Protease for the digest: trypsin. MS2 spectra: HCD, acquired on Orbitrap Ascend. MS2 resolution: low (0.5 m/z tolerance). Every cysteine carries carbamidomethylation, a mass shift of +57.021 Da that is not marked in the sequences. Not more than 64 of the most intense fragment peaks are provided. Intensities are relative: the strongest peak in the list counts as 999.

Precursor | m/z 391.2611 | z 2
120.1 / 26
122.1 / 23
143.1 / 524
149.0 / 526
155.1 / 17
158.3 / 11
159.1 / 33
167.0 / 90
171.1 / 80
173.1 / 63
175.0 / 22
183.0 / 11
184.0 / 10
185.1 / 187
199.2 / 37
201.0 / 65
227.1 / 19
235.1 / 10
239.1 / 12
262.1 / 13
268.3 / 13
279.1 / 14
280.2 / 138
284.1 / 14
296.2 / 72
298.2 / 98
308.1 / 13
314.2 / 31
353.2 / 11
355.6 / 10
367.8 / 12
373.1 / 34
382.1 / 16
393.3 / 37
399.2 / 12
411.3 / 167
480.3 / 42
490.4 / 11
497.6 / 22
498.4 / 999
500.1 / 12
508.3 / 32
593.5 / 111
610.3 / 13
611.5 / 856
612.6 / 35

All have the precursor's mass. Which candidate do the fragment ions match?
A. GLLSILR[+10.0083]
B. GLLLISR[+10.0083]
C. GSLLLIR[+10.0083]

GLLSILR[+10.0083], labeled A. Per candidate, the matched b and y ions number 7 for A, 5 for B and 3 for C.

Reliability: highly likely, 95%
What each peak is: 143.1 a2, 167.0 y1-H2O, 171.1 b2, 185.1 y1, 280.2 y2-H2O, 298.2 y2, 393.3 y3-H2O, 411.3 y3, 480.3 y4-H2O, 498.4 y4, 593.5 y5-H2O, 611.5 y5, 612.6 y5 isotope